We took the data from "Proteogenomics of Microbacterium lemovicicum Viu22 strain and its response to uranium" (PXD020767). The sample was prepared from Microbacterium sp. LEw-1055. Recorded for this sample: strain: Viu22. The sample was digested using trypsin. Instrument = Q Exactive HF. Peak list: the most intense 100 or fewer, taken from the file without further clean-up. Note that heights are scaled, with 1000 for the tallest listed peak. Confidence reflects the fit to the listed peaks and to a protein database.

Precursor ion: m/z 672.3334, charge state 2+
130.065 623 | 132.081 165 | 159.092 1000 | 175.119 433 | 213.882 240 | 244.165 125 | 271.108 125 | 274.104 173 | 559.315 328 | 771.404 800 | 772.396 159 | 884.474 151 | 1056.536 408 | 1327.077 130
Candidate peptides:
1. WTGDLPDIEAAR (prob. 90%)
PTMs: none
Formula: C59H90N16O20
Calculated mass: 1342.6517 Da
Matched intensity: 68%
Backbone bonds with an ion: 5 of 11
Order not fixed by the main ion series: W1-T2, G3-D4, P6-D7, I8-A11
Fragment ions: 159.092 immonium W, 771.404 y7, 175.119 y1, 1056.536 y10, 559.315 y5, 274.104 int. TGD, 884.474 y8